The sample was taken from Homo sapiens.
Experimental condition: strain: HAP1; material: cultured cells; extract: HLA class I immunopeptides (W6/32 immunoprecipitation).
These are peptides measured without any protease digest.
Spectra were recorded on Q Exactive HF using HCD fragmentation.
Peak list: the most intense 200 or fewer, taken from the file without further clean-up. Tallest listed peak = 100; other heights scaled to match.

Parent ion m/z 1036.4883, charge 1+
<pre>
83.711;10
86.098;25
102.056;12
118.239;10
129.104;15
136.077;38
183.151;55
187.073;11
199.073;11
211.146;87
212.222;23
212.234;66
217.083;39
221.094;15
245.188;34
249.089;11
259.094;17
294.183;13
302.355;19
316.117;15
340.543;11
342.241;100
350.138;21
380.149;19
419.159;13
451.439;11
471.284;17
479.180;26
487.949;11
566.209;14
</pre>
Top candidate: SEYGEEPIL
P(correct): 0.99
Competing matches: none close
Mods: none; Molecular formula: C46H69N9O18; Calculated monoisotopic mass: 1035.4761 Da; Precursor error: +4.8 ppm; Matched intensity: 48%; Cleavages seen: 5 of 8; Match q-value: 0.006; Source protein: Zinc finger protein 609 (ZNF609, O15014); Protein positions: 533-541; Residues whose order the peaks leave open: S1-E2, G4-E5
Peak labels:
y3: 342.241
b2: 217.083
immonium Y: 136.077
y2: 245.188
internal EYGE: 479.180
immonium L/I: 86.098
internal EYG: 350.138
b3: 380.149
y4: 471.284
internal GEE: 316.117
b5: 566.209
b4-H2O: 419.159
immonium E: 102.056